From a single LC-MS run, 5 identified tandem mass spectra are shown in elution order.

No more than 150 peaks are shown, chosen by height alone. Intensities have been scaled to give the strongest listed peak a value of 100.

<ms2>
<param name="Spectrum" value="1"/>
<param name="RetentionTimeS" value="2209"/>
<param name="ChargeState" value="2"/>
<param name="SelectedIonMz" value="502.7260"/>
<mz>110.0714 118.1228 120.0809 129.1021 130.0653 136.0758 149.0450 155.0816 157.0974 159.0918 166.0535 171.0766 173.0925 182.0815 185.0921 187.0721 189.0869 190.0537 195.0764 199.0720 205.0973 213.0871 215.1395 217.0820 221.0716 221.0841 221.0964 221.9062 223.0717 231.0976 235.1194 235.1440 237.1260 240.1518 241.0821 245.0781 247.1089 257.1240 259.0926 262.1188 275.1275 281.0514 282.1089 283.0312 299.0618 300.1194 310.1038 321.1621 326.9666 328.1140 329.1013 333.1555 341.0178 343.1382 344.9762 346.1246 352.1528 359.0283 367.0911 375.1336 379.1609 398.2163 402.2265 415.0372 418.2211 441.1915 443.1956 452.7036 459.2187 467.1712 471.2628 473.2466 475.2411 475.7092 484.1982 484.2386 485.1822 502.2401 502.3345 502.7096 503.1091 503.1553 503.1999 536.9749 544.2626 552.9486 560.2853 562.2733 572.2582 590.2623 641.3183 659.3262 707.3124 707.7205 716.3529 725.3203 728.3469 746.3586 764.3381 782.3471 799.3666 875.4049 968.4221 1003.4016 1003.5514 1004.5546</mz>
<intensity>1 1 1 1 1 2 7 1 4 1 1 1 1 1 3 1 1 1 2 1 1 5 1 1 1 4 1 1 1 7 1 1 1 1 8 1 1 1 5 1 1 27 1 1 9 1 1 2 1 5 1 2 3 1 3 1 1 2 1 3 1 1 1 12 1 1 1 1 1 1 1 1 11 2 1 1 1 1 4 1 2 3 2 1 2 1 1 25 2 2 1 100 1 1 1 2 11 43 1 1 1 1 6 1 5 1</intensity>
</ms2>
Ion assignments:
SP-CO internal 157.0974
immonium W 159.0918
SP internal 185.0921
ES-CO internal 189.0869
ES-H2O internal 199.0720
y1 205.0973
ES internal 217.0820
a2 231.0976
b2-H2O 241.0821
b2 259.0926
y2 262.1188
y6-H2O^2 321.1621
b3-H2O 328.1140
b3 346.1246
PSGR internal 398.2163
y3 418.2211
y4 475.2411
y5-H2O 544.2626
y5 562.2733
y6-H2O 641.3183
y6 659.3262
b7-H2O 725.3203
y7-H2O 728.3469
y7 746.3586
b8-H2O 782.3471
y8 875.4049
Best candidate: EESPSGRGW
ID confidence: 99%
Modifications: none
Monoisotopic mass: 1003.4359 Da
Intensity explained: 61%
Protein match: E3 ubiquitin-protein ligase TTC3 (TTC3, P53804)
Order not fixed by the main ion series: none

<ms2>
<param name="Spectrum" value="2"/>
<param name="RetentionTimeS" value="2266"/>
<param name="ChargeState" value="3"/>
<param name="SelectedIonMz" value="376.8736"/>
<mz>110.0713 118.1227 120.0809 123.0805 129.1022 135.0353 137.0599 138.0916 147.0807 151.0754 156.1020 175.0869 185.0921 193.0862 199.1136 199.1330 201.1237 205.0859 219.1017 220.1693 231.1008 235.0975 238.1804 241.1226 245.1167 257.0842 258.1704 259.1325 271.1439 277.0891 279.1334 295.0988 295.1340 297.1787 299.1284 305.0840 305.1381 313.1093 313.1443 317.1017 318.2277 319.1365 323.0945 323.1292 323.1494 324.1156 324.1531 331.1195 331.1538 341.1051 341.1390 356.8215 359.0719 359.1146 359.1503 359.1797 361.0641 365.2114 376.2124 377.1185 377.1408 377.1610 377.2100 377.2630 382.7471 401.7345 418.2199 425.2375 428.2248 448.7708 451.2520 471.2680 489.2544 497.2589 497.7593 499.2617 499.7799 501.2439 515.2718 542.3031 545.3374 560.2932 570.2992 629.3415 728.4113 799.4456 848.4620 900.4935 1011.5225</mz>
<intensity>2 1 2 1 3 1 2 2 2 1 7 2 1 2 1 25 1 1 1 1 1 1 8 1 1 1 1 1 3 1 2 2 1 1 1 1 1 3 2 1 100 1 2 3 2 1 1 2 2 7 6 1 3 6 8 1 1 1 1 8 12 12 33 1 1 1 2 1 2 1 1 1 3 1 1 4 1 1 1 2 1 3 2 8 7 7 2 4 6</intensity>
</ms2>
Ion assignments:
a2 201.1237
y3 501.2439
y8^2 515.2718
y4 629.3415
y5 728.4113
y6 799.4456
y7 900.4935
y8-H2O 1011.5225
Best candidate: VETAVKRYY
ID confidence: 90%
Modifications: none
Monoisotopic mass: 1127.5975 Da
Intensity explained: 10%
Protein match: Macrophage-expressed gene 1 protein (MPEG1, Q2M385)
Order not fixed by the main ion series: R7-Y9

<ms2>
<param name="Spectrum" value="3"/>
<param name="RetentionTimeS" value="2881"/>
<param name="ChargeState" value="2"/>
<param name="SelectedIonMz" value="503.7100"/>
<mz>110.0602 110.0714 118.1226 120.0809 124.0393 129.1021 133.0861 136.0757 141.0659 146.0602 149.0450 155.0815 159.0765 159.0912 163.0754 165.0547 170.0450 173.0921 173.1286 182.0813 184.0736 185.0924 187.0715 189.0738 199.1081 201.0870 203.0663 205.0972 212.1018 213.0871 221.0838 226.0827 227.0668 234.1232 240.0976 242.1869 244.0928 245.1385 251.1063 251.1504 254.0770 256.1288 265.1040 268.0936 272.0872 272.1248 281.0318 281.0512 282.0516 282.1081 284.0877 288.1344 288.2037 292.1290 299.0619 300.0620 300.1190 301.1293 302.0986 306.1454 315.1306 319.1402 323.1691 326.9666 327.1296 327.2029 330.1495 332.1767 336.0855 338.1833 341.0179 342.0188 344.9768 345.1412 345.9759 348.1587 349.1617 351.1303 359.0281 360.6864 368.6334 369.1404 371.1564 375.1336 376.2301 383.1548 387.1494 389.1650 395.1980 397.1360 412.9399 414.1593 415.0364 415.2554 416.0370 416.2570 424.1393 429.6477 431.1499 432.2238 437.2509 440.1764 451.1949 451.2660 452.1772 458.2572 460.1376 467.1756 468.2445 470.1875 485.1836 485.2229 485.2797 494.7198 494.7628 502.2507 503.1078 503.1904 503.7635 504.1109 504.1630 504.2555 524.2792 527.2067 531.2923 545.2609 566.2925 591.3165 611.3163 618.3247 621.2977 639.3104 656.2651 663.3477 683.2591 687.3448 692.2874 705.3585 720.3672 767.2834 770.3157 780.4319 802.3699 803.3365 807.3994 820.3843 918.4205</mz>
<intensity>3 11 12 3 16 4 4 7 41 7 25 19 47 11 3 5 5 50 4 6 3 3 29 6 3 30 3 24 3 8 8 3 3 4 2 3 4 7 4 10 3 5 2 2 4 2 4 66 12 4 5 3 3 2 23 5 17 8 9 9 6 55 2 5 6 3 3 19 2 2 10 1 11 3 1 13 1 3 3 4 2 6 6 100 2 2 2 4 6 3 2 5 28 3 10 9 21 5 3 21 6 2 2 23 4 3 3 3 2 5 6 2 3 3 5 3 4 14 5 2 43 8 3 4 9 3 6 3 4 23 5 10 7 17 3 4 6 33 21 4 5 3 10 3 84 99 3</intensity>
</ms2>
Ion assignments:
immonium W 159.0912
a2 173.0921
b2 201.0870
y1 205.0972
y2-H2O 288.1344
y2 306.1454
b3 315.1306
b5 527.2067
b7-H2O 683.2591
y6 692.2874
Best candidate: AENPDSSTW
ID confidence: 90%
Modifications: none
Monoisotopic mass: 1005.4040 Da
Intensity explained: 9%
Protein match: Potassium voltage-gated channel subfamily KQT member 1 (KCNQ1, P51787)
Order not fixed by the main ion series: A1-E2, P4-D5
Probable co-eluting peptide: GEDSSVIHY [z=2] - y1 182.0813, b2 187.0715, b3 302.0986, y2 319.1402, y3 432.2238, y4 531.2923, y5 618.3247, y6 705.3585, y7 820.3843

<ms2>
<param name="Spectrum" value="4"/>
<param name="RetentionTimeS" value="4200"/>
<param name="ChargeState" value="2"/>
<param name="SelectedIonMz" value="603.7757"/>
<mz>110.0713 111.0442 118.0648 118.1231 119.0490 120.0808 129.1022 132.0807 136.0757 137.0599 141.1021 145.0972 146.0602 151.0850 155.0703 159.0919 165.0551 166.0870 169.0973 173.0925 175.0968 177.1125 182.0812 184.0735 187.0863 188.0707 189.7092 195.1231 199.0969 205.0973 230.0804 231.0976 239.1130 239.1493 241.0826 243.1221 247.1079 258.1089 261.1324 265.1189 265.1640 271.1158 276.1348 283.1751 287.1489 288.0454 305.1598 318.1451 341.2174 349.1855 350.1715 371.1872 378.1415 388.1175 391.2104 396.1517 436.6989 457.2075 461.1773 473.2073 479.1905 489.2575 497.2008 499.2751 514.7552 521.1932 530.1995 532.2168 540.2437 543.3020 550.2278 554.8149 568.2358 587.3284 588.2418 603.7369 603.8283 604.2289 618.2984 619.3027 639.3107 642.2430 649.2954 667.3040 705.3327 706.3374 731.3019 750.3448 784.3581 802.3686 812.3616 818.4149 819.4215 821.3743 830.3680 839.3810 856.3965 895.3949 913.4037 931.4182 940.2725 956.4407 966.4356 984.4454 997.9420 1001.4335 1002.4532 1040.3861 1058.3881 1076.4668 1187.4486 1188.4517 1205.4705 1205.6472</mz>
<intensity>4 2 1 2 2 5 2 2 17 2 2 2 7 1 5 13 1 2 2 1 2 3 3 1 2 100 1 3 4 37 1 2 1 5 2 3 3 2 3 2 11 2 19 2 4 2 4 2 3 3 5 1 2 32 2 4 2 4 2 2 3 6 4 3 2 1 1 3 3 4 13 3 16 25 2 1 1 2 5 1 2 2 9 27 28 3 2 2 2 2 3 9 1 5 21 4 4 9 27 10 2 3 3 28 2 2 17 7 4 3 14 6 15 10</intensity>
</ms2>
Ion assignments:
immonium H 110.0713
immonium Y 136.0757
immonium W 159.0919
y1-H2O 187.0863
y1 205.0973
a2 231.0976
b2-H2O 241.0826
y2 276.1348
b3-H2O 378.1415
b3 396.1517
b8-H2O^2 457.2075
b4-H2O 479.1905
b4 497.2008
y4 540.2437
b5-H2O 550.2278
b5 568.2358
y5 639.3107
b6-H2O 649.2954
b6 667.3040
a7 802.3686
b7-H2O 812.3616
b7 830.3680
b8-H2O 913.4037
b8 931.4182
b9-H2O 984.4454
b9 1002.4532
Best candidate: EEHTAVYTAW
ID confidence: 99%
Modifications: none
Monoisotopic mass: 1205.5353 Da
Intensity explained: 39%
Protein match: WD repeat-containing protein 81 (WDR81, Q562E7)
Order not fixed by the main ion series: E1-H3

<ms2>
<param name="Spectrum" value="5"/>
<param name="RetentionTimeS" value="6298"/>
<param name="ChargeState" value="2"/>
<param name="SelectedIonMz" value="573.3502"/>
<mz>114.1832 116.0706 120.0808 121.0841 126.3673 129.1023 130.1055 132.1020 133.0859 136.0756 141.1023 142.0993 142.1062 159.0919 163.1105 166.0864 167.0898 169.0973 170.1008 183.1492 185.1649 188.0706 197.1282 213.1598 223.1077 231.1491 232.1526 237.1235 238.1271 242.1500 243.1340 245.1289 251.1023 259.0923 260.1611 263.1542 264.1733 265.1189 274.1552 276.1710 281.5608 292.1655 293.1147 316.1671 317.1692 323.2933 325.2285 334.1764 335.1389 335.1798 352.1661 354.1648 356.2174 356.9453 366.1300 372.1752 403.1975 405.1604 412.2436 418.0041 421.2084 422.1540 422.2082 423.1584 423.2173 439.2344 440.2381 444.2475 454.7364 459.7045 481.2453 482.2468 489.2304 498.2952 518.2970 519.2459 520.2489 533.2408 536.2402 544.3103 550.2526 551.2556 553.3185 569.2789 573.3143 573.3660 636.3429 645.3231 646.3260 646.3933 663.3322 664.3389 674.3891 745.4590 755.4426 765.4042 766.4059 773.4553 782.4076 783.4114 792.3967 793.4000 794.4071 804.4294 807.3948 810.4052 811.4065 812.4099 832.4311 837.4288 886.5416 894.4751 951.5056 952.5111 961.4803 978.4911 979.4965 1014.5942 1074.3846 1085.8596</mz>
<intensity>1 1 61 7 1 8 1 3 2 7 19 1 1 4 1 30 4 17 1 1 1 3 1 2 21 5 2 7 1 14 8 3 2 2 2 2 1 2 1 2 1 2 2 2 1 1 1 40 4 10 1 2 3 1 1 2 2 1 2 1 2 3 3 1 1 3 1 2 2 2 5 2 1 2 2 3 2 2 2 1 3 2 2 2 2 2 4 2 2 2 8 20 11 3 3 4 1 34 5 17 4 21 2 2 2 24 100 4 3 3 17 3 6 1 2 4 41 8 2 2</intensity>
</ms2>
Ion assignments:
immonium F 120.0808
immonium F+i 121.0841
y1 132.1020
y2-H2O 242.1500
y2-NH3 243.1340
y2 260.1611
b2 276.1710
y3-NH3 356.2174
b4 518.2970
a6 646.3933
b6 674.3891
a7 745.4590
b7-H2O 755.4426
b7 773.4553
b8 886.5416
b9 1014.5942
Best candidate: KFIEGVVLQL
ID confidence: 99%
Modifications: none
Monoisotopic mass: 1144.6856 Da
Intensity explained: 24%
Protein match: Squalene monooxygenase (SQLE, Q14534)
Order not fixed by the main ion series: K1-F2, I3-E4, G5-V6
Probable co-eluting peptide: KYEELFPAF [z=2] - y1 166.0864, y2 237.1235, b2 292.1655, y3 334.1764, b3 421.2084, y4 481.2453, b4 550.2526, b5 663.3322, b6 810.4052, b8 978.4911

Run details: The biological source of the sample is Homo sapiens. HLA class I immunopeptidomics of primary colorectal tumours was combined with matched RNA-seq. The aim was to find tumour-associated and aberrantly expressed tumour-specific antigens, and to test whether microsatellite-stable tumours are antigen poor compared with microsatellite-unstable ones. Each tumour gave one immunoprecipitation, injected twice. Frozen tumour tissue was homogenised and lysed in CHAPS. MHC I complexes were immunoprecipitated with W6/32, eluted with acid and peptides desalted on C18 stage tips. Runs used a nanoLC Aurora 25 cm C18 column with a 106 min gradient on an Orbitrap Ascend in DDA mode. Sample conditions: material: primary tumor tissue (sigmoid colon); clinical group: colon adenocarcinoma; extract: HLA class I peptides (W6/32 immunoprecipitation). The workflow contained no protease digestion step. MS instrument: Orbitrap Ascend.